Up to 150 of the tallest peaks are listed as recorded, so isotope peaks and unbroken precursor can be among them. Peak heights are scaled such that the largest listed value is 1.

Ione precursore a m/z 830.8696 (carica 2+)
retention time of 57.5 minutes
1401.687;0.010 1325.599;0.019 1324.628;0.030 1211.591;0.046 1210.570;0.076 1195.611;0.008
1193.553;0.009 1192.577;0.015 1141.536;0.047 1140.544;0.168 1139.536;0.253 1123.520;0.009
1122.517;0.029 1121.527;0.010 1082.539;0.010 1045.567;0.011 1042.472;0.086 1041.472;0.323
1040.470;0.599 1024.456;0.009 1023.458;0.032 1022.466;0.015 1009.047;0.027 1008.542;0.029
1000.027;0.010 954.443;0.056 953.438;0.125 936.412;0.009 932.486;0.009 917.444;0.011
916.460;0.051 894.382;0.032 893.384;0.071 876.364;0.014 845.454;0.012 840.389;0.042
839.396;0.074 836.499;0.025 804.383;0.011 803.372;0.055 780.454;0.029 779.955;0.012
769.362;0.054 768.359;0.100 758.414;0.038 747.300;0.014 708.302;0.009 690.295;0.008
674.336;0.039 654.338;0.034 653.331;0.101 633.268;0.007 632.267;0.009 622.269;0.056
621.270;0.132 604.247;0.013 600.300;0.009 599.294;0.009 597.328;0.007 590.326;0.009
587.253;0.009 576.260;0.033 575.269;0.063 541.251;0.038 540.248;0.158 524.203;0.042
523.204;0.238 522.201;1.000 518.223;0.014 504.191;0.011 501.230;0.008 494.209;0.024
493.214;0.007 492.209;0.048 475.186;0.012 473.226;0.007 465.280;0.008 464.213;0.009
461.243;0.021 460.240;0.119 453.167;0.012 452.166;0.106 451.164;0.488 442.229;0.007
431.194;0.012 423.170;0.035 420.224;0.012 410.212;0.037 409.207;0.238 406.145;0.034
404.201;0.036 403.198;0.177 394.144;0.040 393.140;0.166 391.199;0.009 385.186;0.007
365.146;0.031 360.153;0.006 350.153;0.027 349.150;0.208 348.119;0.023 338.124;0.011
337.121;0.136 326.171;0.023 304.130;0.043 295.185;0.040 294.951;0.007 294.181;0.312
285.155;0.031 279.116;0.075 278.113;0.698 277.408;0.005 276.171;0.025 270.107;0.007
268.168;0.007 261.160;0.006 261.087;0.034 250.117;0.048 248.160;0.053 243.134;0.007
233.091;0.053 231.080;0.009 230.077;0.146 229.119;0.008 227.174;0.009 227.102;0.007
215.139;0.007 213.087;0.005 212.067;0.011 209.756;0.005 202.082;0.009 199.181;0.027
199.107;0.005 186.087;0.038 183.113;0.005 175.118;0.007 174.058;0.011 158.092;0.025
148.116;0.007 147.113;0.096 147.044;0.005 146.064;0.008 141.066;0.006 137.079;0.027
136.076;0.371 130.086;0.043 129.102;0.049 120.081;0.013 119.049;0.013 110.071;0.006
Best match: [Acetyl]-MYNAVSNADLMDFK
Match probability: 99%
Formula: C72H109N17O24S2 | Theoretical neutral mass: 1659.7273 Da | Error: -1.6 ppm | Cleavages seen: 13 of 13 | Protein: Natriuretic peptides A (NPPA, P01160) | Taxon: Homo sapiens
Peak identities: 120.08 (immonium F), 129.10 (y1-H2O), 130.09 (y1-NH3), 136.08 (immonium Y), 137.08 (immonium Y isotope), 146.06 (a1), 147.11 (y1), 148.12 (y1 isotope), 158.09 (int(NA-CO)), 174.06 (b1), 186.09 (int(NA)), 202.08 (int(SN)), 229.12 (int(DL)), 250.12 (int(YN-CO)), 276.17 (y2-H2O), 278.11 (int(YN)), 279.12 (int(YN) isotope), 285.16 (int(NAV)), 294.18 (y2), 295.19 (y2 isotope), 337.12 (b2), 338.12 (b2 isotope), 349.15 (int(YNA)), 350.15 (int(YNA) isotope), 391.20 (y3-H2O), 394.14 (int(MDF)), 409.21 (y3), 410.21 (y3 isotope), 423.17 (a3), 431.19 (int(ADLM)), 451.16 (b3), 452.17 (b3 isotope), 453.17 (b3 2nd isotope), 475.19 (int(DLMD)), 494.21 (a4), 504.19 (b4-H2O), 522.20 (b4), 523.20 (b4 isotope), 524.20 (b4 2nd isotope), 540.25 (y4), 541.25 (y4 isotope), 604.25 (b5-NH3), 621.27 (b5), 622.27 (b5 isotope), 653.33 (y5), 654.34 (y5 isotope), 690.30 (b6-H2O), 708.30 (b6), 768.36 (y6), 769.36 (y6 isotope), 839.40 (y7), 893.38 (b8), 894.38 (b8 isotope), 936.41 (y8-NH3), 953.44 (y8), 954.44 (y8 isotope), 1022.47 (y9-H2O), 1040.47 (y9), 1041.47 (y9 isotope), 1042.47 (y9 2nd isotope), 1121.53 (y10-H2O), 1122.52 (y10-NH3), 1123.52 (y10-NH3 isotope), 1139.54 (y10), 1140.54 (y10 isotope), 1193.55 (y11-NH3), 1210.57 (y11), 1324.63 (y12)

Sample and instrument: Source organism: Homo sapiens. Fragmentation | HCD.